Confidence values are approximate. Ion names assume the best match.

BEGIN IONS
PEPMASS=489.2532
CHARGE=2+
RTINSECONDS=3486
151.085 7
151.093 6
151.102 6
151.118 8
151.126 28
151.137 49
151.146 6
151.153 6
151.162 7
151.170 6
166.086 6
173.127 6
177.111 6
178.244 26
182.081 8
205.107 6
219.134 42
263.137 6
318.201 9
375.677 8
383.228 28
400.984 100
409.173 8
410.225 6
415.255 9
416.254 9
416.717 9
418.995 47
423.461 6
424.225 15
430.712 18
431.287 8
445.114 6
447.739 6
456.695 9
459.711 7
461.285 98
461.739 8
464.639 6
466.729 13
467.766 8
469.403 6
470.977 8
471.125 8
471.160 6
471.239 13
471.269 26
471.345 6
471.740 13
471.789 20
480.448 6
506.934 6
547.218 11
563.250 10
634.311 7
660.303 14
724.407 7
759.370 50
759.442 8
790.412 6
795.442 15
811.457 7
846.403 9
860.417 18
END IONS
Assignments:
219.134 → y2
318.201 → y3
431.287 → y4
547.218 → b5
660.303 → b6
759.370 → b7
860.417 → b8
Hits: {"TMADQIVTV": "80%", "SLM(+15.99)TNPVSI": "15%"}
The fragments do not clearly separate these candidates.

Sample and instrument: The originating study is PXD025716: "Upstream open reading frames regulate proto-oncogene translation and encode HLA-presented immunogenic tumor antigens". The origin of the sample is Homo sapiens. Sample conditions: material: CD34-enriched hematopoietic progenitor cells from mobilized blood; clinical group: benign (no hematological malignancy); extract: HLA class I peptides (W6/32 immunoaffinity); method: nano-LC-MS/MS, Orbitrap Fusion Lumos, CID, positive. Take into account that no protease digestion was applied to these peptides. Acquired with CID fragmentation.